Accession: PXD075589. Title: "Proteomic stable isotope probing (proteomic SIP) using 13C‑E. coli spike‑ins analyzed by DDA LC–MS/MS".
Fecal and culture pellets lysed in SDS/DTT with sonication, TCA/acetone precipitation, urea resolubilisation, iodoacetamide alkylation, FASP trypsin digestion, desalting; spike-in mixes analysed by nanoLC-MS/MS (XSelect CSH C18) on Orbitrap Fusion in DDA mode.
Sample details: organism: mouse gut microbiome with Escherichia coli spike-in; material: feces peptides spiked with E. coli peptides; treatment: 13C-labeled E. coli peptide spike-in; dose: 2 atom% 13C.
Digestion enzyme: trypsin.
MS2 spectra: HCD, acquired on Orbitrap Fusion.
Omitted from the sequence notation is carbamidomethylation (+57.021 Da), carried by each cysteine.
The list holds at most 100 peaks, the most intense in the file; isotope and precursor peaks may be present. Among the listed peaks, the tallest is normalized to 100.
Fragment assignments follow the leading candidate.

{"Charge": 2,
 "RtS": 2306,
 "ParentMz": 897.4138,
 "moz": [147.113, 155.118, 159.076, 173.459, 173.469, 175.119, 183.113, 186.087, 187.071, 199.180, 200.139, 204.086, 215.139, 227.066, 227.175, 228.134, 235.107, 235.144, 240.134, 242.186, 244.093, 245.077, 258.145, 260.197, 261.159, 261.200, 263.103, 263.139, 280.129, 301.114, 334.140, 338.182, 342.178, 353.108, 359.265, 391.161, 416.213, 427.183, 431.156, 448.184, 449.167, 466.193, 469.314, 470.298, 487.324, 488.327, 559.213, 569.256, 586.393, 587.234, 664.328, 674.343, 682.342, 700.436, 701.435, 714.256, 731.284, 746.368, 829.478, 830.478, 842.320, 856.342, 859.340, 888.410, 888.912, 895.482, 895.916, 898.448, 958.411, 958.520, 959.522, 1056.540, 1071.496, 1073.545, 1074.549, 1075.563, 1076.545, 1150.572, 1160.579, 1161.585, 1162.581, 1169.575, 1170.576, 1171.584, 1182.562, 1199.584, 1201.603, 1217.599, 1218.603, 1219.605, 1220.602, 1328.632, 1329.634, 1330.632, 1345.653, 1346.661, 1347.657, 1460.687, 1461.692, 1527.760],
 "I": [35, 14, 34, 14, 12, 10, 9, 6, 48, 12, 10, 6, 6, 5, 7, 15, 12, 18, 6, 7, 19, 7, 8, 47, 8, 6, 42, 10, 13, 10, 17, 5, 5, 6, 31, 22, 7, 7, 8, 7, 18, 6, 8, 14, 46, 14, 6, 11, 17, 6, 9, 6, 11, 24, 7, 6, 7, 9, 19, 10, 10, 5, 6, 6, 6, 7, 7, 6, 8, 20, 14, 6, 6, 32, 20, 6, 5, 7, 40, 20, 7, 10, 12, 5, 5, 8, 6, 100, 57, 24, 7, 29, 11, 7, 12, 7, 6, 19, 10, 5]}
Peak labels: 147.113 is y1+ | 260.197 is y2+ | 359.265 is y3+ | 487.324 is y4+ | 586.393 is y5+ | 700.436 is y6+ | 829.478 is y7+ | 958.520 is y8+ | 1073.545 is y9+ | 1160.579 is y10+ | 1217.599 is y11+ | 1345.653 is y12+ | 1460.687 is y13+ | 187.071 is b2+ | 334.140 is b3+ | 449.167 is b4+ | 242.186 is y2-H2O+ | 469.314 is y4-H2O+ | 470.298 is y4-NH3+ | 1199.584 is y11-H2O+ | 1328.632 is y12-NH3+ | 664.328 is y12-H2O++ | 431.156 is b4-H2O+ | 559.213 is b5-H2O+ | 159.076 is a2+ | 888.410 is p-H2O++ | 186.087 is internal QG | 200.139 is internal VQ-CO | 227.066 is internal DE-H2O | 228.134 is internal VQ | 235.107 is internal FD-CO | 244.093 is internal DQ | 245.077 is internal DE | 263.103 is internal FD | 301.114 is internal DQG | 342.178 is internal NVQ | 391.161 is internal FDQ | 448.184 is internal FDQG | 261.200 is y2+ iso1 | 488.327 is y4+ iso1 | 701.435 is y6+ iso1 | 830.478 is y7+ iso1 | 888.912 is p-H2O++ iso1 | 959.522 is y8+ iso1 | 1074.549 is y9+ iso1 | 1161.585 is y10+ iso1 | 1162.581 is y10+ iso2 | 1218.603 is y11+ iso1 | 1219.605 is y11+ iso2 | 1220.602 is y11+ iso3 | 1329.634 is y12-NH3+ iso1 | 1330.632 is y12-NH3+ iso2 | 1346.661 is y12+ iso1 | 1347.657 is y12+ iso2 | 1461.692 is y13+ iso1
Plausible peptides:
- GEFDQGSDEENVQVLK [99%]
Error: +0.8 ppm | Matched intensity: 74% | Cleavages seen: 14 of 15 | Cleavage: one end was not made by the enzyme